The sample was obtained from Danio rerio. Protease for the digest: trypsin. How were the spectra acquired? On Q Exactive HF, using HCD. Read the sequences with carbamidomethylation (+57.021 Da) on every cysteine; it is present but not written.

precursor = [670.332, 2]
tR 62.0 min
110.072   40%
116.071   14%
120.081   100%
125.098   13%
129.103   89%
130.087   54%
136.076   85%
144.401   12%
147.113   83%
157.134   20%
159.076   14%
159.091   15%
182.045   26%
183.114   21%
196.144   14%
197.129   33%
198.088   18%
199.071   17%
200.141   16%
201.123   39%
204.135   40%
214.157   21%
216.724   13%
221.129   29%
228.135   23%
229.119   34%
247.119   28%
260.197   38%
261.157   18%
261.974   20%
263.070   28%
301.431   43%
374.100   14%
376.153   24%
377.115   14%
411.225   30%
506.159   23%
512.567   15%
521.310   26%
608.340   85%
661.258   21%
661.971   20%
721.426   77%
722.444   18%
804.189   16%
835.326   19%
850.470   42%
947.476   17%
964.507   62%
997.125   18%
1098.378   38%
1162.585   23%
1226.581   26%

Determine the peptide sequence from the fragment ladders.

A neutral mass of 1338.649 Da follows from the precursor at m/z 670.332 with charge 2+.

Start at 19.018 (water plus a proton) and follow the y series from the C-terminus:
y1 147.113: +128.095 = K
y2 260.197: +113.084 = L/I
y4 521.310: +261.113 = a gap that could be F + N
y5 608.340: +87.030 = S
y6 721.426: +113.086 = L/I
y7 850.470: +129.044 = E
y8 964.507: +114.037 = N
y10 1226.581: +262.074 = a gap that could be D + M(+15.99), or M + M
MH+ - last y ion: 113.08 = L/I

b ladder, read from the N-terminal end, beginning with a proton (1.007):
b2 229.119: +228.112 = a gap that could be D + L/I, or E + V, or M + P
b3 376.153: +147.034 = M(+15.99)

Joining the ladders at b 229.119 and y 1226.581: 115.04 = D

Sequence with mass gaps: LDM[Oxidation]NELS<gap 261.113>LK. L = Leu or Ile.

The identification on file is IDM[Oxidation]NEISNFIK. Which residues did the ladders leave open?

NF accounts for the 261.113 gap (calc. 261.111).
The peptide's calculated mass is 1338.649 Da.

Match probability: 99%
What each peak is: 120.08 (imm(F)), 129.10 (y1-H2O+), 130.09 (y1-NH3+), 147.11 (y1+), 201.12 (a2+), 229.12 (b2+), 260.20 (y2+), 263.07 (int DM[Oxidation]), 376.15 (b3+), 377.12 (int DM[Oxidation]N), 506.16 (int DM[Oxidation]NE), 521.31 (y4+), 608.34 (y5+), 721.43 (y6+), 850.47 (y7+), 947.48 (y8-NH3+), 964.51 (y8+), 1226.58 (y10+)